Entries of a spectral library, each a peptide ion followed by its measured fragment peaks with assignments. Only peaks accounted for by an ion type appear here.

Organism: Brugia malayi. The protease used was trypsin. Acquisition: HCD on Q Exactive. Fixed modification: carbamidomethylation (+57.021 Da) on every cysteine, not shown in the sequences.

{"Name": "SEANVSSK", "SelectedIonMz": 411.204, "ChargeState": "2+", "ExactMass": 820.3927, "msms": [[102.055,15,"immonium E"],[129.102,38,"y1-H2O"],[130.086,17,"y1-NH3"],[147.112,24,"y1"],[189.086,97,"a2"],[216.134,7,"y2-H2O"],[217.081,49,"b2"],[234.144,24,"y2"],[270.108,3,"b3-H2O"],[285.155,10,"internal ANV"],[288.118,4,"b3"],[303.165,6,"y6 2+"],[321.176,41,"y3"],[372.187,4,"internal ANVS"],[420.243,15,"y4"],[517.260,5,"y5-NH3"],[534.288,13,"y5"],[587.312,4,"y6-H2O"],[588.296,4,"y6-NH3"],[605.323,100,"y6"],[716.352,6,"y7-H2O"],[734.365,8,"y7"]]}
Estimated probability: 99%

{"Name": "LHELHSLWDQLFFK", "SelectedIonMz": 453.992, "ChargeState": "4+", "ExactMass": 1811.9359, "msms": [[110.071,54,"immonium H"],[120.081,100,"immonium F"],[129.102,16,"y1-H2O"],[130.086,32,"y1-NH3"],[147.112,40,"y1"],[159.091,24,"immonium W"],[251.149,31,"b2"],[294.180,38,"y2"],[380.192,21,"b3"],[441.247,33,"y3"],[554.333,14,"y4"],[566.280,30,"b9 2+"],[1131.543,17,"b9"]]}
Estimated probability: 99%